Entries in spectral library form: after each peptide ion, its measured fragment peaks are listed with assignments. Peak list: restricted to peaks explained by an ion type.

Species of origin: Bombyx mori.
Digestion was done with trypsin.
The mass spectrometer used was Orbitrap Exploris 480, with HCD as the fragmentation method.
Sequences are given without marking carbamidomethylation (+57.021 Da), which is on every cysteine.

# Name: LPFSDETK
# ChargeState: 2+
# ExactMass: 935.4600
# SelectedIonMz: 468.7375
m/z | Rel. Int. | Ion
---: | ---: | ---:
102.055 | 11 | imm E
120.081 | 54 | imm F
129.102 | 100 | y1-H2O
130.086 | 29 | y1-NH3
147.113 | 51 | y1
183.148 | 14 | a2
211.144 | 10 | b2
248.161 | 23 | y2
412.195 | 47 | y7^2
579.268 | 50 | y5
726.331 | 62 | y6
823.385 | 26 | y7
Confidence in the match: very high, 98%

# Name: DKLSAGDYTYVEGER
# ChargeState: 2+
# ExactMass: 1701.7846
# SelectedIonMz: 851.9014
m/z | Rel. Int. | Ion
---: | ---: | ---:
175.119 | 13 | y1
183.113 | 4 | int. LS-H2O
201.124 | 3 | int. LS
226.119 | 43 | b2-H2O
244.129 | 42 | b2
268.129 | 2 | int. VEG-H2O
286.141 | 2 | int. VEG
329.220 | 8 | a3
339.203 | 34 | b3-H2O
340.189 | 6 | b3-NH3
357.214 | 34 | b3
361.184 | 19 | y3
400.258 | 2 | int. KLSA
416.250 | 2 | a4
426.240 | 3 | b4-H2O
444.249 | 8 | b4
487.289 | 2 | a5
490.226 | 10 | y4
497.274 | 3 | b5-H2O
515.283 | 6 | b5
572.301 | 3 | b6
589.294 | 8 | y5
687.339 | 4 | b7
752.358 | 11 | y6
794.389 | 4 | y14^2
842.899 | 4 | p-H2O^2
843.398 | 4 | p-H2O^2 13C
1016.470 | 32 | y8
1131.496 | 13 | y9
1188.519 | 58 | y10
1259.555 | 43 | y11
1328.578 | 5 | y12-H2O
1346.588 | 100 | y12
1441.664 | 2 | y13-H2O
1459.673 | 40 | y13
Confidence in the match: very high, 99%

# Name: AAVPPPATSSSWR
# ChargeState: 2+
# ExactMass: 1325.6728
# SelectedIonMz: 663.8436
m/z | Rel. Int. | Ion
---: | ---: | ---:
141.103 | 7 | int. PA-CO
143.082 | 8 | b2
158.092 | 4 | y1-NH3
167.118 | 7 | int. PP-CO
169.098 | 9 | int. PA
169.134 | 8 | int. VP-CO
175.119 | 20 | y1
195.113 | 11 | int. PP
197.129 | 11 | int. VP
242.150 | 6 | b3
437.212 | 5 | y8-H2O^2
446.221 | 19 | y8^2
494.747 | 100 | y9^2
543.274 | 50 | y10^2
622.292 | 4 | y5
723.346 | 9 | y6
794.380 | 10 | y7
873.428 | 4 | y8-H2O
891.433 | 58 | y8
988.486 | 37 | y9
1085.540 | 37 | y10
Confidence in the match: very high, 99%

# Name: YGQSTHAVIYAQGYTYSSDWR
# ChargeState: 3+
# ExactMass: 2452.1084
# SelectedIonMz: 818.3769
m/z | Rel. Int. | Ion
---: | ---: | ---:
175.119 | 45 | y1
186.088 | 12 | int. GQ
193.098 | 13 | a2
200.104 | 16 | int. AQ
207.113 | 15 | int. YA-CO
221.092 | 9 | b2
235.108 | 15 | int. YA
237.123 | 21 | int. YT-CO
249.160 | 13 | int. IY-CO
257.126 | 9 | int. AQG
265.119 | 11 | int. YT
277.155 | 15 | int. IY
304.130 | 8 | int. GYT-H2O
322.142 | 8 | int. GYT
361.199 | 100 | y2
479.241 | 8 | b9^2
563.255 | 14 | y4
650.289 | 42 | y5
674.285 | 9 | b6
717.337 | 10 | a7
745.327 | 37 | b7
813.354 | 55 | y6
844.396 | 73 | b8
914.401 | 68 | y7
957.481 | 81 | b9
1077.467 | 26 | y8
1120.544 | 33 | b10
1134.488 | 72 | y9
1191.580 | 23 | b11
1245.529 | 12 | y10-NH3
1262.548 | 17 | y10
1333.583 | 10 | y11
1376.651 | 10 | b13
Confidence in the match: very high, 99%

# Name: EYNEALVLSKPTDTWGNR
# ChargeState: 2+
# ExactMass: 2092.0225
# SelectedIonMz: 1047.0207
m/z | Rel. Int. | Ion
---: | ---: | ---:
175.119 | 7 | y1
216.135 | 6 | int. SK
226.082 | 4 | int. NE-H2O
244.093 | 20 | int. NE
265.119 | 9 | a2
275.103 | 5 | b2-H2O
278.114 | 4 | int. YN
293.113 | 7 | b2
297.120 | 5 | int. NEA-H2O
315.130 | 25 | int. NEA
346.184 | 6 | y3
389.146 | 17 | b3-H2O
407.156 | 14 | b3
428.215 | 9 | int. NEAL
478.192 | 7 | int. YNEA
518.188 | 14 | b4-H2O
532.263 | 6 | y4
536.200 | 14 | b4
579.239 | 5 | a5
589.224 | 16 | b5-H2O
590.216 | 13 | b5-NH3
607.236 | 28 | b5
633.311 | 41 | y5
687.362 | 4 | y12^2
692.328 | 5 | a6
702.310 | 9 | b6-H2O
703.297 | 15 | b6-NH3
720.321 | 28 | b6
743.905 | 4 | y13^2
748.340 | 4 | y6
779.423 | 4 | y14^2
779.927 | 4 | y14^2 13C
802.365 | 10 | b7-NH3
819.390 | 15 | b7
900.970 | 3 | y16^2
929.417 | 5 | y8-NH3
946.439 | 100 | y8
1038.016 | 5 | p-H2O^2
1038.513 | 9 | p-NH3^2
1074.534 | 29 | y9
1144.547 | 5 | y10-NH3
1161.567 | 71 | y10
1257.633 | 5 | y11-NH3
1274.651 | 80 | y11
1356.696 | 3 | y12-NH3
1373.721 | 49 | y12
1486.804 | 24 | y13
1557.838 | 12 | y14
Confidence in the match: very high, 99%